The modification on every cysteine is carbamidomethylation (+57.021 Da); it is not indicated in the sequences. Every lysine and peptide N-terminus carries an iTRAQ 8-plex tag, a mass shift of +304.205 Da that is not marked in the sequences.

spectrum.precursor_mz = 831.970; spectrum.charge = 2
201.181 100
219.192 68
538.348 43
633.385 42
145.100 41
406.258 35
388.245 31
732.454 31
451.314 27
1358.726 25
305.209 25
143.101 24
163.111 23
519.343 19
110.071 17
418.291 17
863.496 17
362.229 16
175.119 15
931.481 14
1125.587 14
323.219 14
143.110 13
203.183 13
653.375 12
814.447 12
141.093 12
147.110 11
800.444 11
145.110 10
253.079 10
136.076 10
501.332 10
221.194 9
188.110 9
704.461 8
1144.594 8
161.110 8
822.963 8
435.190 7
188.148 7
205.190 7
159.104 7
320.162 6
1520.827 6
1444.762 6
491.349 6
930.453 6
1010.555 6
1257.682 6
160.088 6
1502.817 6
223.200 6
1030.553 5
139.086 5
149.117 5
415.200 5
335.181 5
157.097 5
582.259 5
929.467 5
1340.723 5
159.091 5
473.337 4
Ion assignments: 451.314 y1+ +K, 538.348 y2+ +S, 653.375 y3+ +D, 800.444 y4+ +F, 931.481 y5+ +M, 1030.553 y6+ +V, 1144.594 y7+ +N, 1257.682 y8+ +I, 406.258 b1+ +T, 519.343 b2+ +I, 633.385 b3+ +N, 732.454 b4+ +V, 863.496 b5+ +M, 1010.555 b6+ +F, 1125.587 b7+ +D, 501.332 b2-H2O+, 491.349 a2+, 704.461 a4+, 822.963 precursor-H2O++, 305.209 tag ion
Candidate sequences:
1. TINVMFDSK | 0.99
Formula: C60[13C]14H123N17[15N]2O21S; Explained intensity: 36%; Protein: protein-glutamine gamma-glutamyltransferase (C7M84_009443, A0A423T6S9); Protein positions: 711-719; Organism: Penaeus vannamei; Observed mass: 1661.925 Da; Order taken from the database: none

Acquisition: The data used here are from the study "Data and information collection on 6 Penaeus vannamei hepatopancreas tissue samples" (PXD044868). Sample origin: Penaeus vannamei. Sample details: material: hepatopancreas; treatment: white spot syndrome virus infection; time: 12 h post infection. Proteolysis was carried out with trypsin. The instrument used was Q Exactive HF.